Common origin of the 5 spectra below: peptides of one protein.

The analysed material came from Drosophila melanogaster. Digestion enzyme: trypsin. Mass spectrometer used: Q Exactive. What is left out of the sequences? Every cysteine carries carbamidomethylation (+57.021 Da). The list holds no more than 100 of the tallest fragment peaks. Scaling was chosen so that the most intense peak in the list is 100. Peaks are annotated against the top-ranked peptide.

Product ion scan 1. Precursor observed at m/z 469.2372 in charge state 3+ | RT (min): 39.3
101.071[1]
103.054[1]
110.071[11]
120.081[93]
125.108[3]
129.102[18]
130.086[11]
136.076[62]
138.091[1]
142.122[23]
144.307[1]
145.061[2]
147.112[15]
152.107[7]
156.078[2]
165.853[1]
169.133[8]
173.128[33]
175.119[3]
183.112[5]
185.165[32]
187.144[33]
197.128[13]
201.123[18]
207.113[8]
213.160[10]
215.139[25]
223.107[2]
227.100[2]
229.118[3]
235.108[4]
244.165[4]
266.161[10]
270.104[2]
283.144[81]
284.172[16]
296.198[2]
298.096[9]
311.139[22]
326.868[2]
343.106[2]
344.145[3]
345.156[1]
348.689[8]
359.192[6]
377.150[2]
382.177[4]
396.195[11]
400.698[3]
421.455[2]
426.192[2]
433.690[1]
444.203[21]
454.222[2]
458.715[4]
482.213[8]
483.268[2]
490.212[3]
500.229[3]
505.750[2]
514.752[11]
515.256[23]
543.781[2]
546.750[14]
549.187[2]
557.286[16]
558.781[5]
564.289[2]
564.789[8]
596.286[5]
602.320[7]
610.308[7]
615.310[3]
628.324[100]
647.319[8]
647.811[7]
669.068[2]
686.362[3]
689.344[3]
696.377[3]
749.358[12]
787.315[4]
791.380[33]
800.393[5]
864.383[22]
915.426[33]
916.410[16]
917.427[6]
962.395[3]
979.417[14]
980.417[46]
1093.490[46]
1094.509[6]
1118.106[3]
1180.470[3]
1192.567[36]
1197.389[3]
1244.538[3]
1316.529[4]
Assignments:
y1-H2O 129.10
y1-NH3 130.09
y1 147.11
a2 187.14
b2-H2O 197.13
b2 215.14
b3-H2O 296.20
y3 359.19
y8++ 490.21
y9-CH4SO++ 514.75
b9-H2O++ 515.26
y9++ 546.75
y10-CH4SO++ 564.29
y10++ 596.29
y5 602.32
y6 749.36
y7-CH4SO 800.39
y7 864.38
y8-NH3 962.40
y8 979.42
Best match: LTVIDDM[Oxidation]SRPDK (very strong, 99%)
Probably co-isolated: FYAICHK [z=2] - y2 284.17, b2 311.14, b3 382.18, y3 444.20, y4 557.29, y5 628.32, y6 791.38

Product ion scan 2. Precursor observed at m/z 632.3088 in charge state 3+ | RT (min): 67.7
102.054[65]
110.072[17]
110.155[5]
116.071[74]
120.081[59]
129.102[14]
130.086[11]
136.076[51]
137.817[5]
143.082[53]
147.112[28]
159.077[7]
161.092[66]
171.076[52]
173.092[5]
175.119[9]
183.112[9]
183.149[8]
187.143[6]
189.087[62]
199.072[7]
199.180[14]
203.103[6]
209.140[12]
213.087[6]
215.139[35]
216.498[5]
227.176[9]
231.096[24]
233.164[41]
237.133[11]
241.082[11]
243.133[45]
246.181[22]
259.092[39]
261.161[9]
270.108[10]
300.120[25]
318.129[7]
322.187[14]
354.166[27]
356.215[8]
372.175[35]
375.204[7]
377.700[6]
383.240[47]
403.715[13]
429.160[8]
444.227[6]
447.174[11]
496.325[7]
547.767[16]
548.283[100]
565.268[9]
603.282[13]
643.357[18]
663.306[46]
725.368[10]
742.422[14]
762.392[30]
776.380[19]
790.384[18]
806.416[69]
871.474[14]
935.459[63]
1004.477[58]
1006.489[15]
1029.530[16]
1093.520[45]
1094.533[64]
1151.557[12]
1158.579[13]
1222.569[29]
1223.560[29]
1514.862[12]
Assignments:
immonium E 102.05
immonium H 110.07
y1-H2O 129.10
y1-NH3 130.09
immonium Y 136.08
y1 147.11
a2 161.09
b2-H2O 171.08
b2 189.09
y2 246.18
b3-H2O 300.12
b3 318.13
y5++ 322.19
internal EEL-H2O 354.17
internal ELL 356.22
internal EEL 372.18
y3 383.24
y6++ 403.72
b4-H2O 429.16
b4 447.17
y4 496.33
y10-NH3++ 603.28
y5 643.36
y6-CH4SO 742.42
y6 806.42
y7 935.46
y8 1006.49
y9-CH4SO 1029.53
y9 1093.52
y10-CH4SO 1158.58
y10 1222.57
Best match: STEELLESAEYM[Oxidation]IHVK (very strong, 99%)
Probably co-isolated: IFNNIDPEFR [z=2] - y1 175.12, b2 261.16, b3 375.20, y4 548.28, y5 663.31, y8 1004.48

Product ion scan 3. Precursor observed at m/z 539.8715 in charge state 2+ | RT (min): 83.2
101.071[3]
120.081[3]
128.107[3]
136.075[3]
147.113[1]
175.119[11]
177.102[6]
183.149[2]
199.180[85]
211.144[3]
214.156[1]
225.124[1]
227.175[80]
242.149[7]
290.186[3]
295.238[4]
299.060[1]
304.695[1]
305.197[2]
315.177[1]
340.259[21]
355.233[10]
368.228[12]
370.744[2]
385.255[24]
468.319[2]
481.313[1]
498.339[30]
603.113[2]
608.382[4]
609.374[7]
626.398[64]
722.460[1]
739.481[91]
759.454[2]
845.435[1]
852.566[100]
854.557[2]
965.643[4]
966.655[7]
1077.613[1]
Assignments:
immonium Q 101.07
y1 175.12
internal LP-CO 183.15
a2 199.18
internal LP 211.14
internal LQ-CO 214.16
b2 227.18
internal LQ 242.15
b3 340.26
internal ILQ 355.23
y3-NH3 368.23
y3 385.26
internal LILQ 468.32
y4-NH3 481.31
y4 498.34
y5-NH3 609.37
y5 626.40
y6-NH3 722.46
y6 739.48
y7 852.57
y8 965.64
Best match: LLILQLPLR (very strong, 99%)

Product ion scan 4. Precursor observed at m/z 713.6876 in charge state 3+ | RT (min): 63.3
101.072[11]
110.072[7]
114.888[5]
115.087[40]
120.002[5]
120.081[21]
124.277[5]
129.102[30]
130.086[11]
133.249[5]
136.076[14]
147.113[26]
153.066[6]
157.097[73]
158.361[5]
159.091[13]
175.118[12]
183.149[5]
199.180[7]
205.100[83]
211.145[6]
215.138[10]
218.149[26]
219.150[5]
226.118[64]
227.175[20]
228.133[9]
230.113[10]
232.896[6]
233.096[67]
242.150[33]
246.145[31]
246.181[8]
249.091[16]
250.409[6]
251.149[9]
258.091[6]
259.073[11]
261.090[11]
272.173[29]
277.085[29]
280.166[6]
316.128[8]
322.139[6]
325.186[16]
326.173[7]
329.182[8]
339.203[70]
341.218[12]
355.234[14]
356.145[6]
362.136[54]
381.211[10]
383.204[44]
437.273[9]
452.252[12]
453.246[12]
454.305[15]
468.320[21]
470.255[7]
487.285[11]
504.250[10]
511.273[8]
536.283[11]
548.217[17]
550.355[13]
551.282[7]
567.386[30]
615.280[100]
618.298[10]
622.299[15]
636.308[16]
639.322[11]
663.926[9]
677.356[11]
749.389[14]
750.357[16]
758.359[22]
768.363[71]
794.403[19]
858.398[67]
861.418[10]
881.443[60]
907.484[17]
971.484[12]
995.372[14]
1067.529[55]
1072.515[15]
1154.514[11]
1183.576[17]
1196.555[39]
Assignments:
immonium Q 101.07
y1-H2O 129.10
y1-NH3 130.09
immonium Y 136.08
y1 147.11
y2 218.15
a2 249.09
b2-H2O 259.07
b2 277.09
internal PQV 325.19
internal VQT 329.18
internal PLQ 339.20
y3 381.21
y4 452.25
internal QPQV 453.25
b5-CH4SO 551.28
b5 615.28
y8-CH4SO 794.40
y8 858.40
y9-CH4SO 907.48
y9 971.48
b9 1067.53
y11-NH3 1183.58
Best match: M[Oxidation]EPLQPQVQTLTSM[Oxidation]AAYAK (very strong, 99%)

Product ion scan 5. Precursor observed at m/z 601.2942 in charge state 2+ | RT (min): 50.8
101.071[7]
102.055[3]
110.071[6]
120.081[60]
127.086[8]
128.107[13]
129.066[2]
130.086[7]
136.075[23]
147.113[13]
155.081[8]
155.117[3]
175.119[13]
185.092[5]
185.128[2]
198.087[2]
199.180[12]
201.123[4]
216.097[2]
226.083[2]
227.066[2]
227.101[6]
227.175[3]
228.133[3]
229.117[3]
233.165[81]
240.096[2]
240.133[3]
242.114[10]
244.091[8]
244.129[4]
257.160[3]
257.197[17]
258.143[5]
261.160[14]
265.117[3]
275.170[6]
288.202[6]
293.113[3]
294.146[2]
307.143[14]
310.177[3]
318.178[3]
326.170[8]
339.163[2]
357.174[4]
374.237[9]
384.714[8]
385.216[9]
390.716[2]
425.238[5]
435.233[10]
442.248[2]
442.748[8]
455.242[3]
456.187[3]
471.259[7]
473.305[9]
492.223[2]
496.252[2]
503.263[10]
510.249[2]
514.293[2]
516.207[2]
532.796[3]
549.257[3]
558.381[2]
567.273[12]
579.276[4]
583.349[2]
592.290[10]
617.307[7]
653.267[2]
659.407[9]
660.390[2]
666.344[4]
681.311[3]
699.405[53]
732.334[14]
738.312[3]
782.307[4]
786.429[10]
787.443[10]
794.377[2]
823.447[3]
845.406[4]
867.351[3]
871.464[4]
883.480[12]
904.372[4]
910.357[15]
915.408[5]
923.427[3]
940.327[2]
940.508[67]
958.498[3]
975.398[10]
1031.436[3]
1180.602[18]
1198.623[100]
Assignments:
a1 101.07
y1-NH3 130.09
y1 147.11
a2 216.10
b2-H2O 226.08
b2-NH3 227.07
b2 244.09
y2 307.14
b3-H2O 339.16
b3 357.17
y4 503.26
b5-H2O 567.27
p-H2O++ 592.29
y5 617.31
b6-H2O 681.31
y6 732.33
y7 845.41
y8 958.50
Best match: QDLIDNPVCK (strong, 90%)
Probably co-isolated: FIGPSPEVVQK [z=2] - b2 261.16, y2 275.17, b3 318.18, y3 374.24, y4 473.31, y6 699.41, y7 786.43, y8 883.48, y9 940.51

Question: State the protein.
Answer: Dynein heavy chain at 62B (Dhc62B, Q7KVA7).